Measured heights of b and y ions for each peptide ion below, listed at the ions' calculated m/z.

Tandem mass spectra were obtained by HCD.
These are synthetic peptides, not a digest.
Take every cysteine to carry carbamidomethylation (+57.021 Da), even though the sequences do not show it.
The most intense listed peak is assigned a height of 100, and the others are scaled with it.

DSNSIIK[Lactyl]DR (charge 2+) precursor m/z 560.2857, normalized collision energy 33
175.119 22 y1
203.066 10 b2
290.146 8 y2
302.177 1 y4++
317.109 5 b3
404.141 14 b4
473.230 3 b8++
490.262 35 y3
603.346 100 y4
630.309 1 b6
716.430 28 y5
803.462 33 y6
830.425 4 b7
917.505 11 y7

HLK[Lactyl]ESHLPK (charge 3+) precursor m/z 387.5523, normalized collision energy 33
147.113 80 y1
244.166 100 y2
251.150 97 b2
357.250 16 y3
402.704 74 b6++
451.266 34 b3
580.309 39 b4
667.341 67 b5
804.400 15 b6

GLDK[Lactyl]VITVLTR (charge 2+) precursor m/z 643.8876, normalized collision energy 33
171.113 16 b2
175.119 21 y1
276.167 9 y2
286.140 7 b3
389.251 15 y3
486.256 15 b4
488.319 13 y4
585.324 8 b5
589.367 45 y5
702.451 100 y6
801.519 64 y7
1001.635 11 y8
1116.662 13 y9

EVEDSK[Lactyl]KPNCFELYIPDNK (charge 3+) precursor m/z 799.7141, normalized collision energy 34
147.113 15 y1
229.118 15 b2
261.156 35 y2
376.183 6 y3
473.188 3 b4
473.235 100 y4
586.320 17 y5
649.808 5 y10++
749.383 9 y6
819.403 8 y13++
862.467 8 y7
991.509 8 y8

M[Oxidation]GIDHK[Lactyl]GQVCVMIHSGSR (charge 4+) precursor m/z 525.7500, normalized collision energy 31
160.090 1 y3++
175.119 18 y1
205.064 1 b2
262.151 2 y2
272.135 19 y5++
318.148 3 b3
328.677 3 y6++
394.198 9 y7++
406.204 19 y4
414.189 1 b7++
425.210 19 y11+++
433.175 1 b4
443.732 10 y8++
527.753 6 b9++
543.263 31 y5
651.652 5 y17+++
656.347 11 y6
657.302 3 b11++
765.879 100 y13++
770.350 1 b6
787.388 16 y7
886.456 5 y8
891.922 2 y15++

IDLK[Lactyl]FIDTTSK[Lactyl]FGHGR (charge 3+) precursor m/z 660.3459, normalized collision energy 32
175.119 27 y1
213.614 3 y4++
229.118 100 b2
232.140 57 y2
287.148 10 y5++
342.202 23 b3
369.199 33 y3
387.206 19 y6++
426.221 93 y4
430.722 7 y7++
481.246 14 y8++
509.776 8 b8++
531.770 25 y9++
542.318 21 b4
573.289 88 y5
589.283 47 y10++
645.826 48 y11++
689.387 23 b5
719.360 90 y12++
773.405 29 y6
819.418 41 y13++
860.437 60 y7
875.960 15 y14++
917.498 2 b7
933.473 24 y15++
961.485 37 y8
1018.546 1 b8
1062.533 48 y9
1119.593 1 b9
1177.560 75 y10
1290.644 26 y11
1437.712 27 y12
1637.828 1 y13

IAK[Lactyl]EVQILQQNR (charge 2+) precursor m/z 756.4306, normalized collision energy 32
175.119 100 y1
185.128 12 b2
289.162 4 y2
385.245 28 b3
417.220 21 y3
514.287 19 b4
545.279 40 y4
564.312 1 y9++
658.363 21 y5
741.414 1 b6
771.447 24 y6
854.498 7 b7
899.506 43 y7
998.574 31 y8
1127.617 39 y9
1327.733 7 y10
1337.742 1 b11
1398.770 4 y11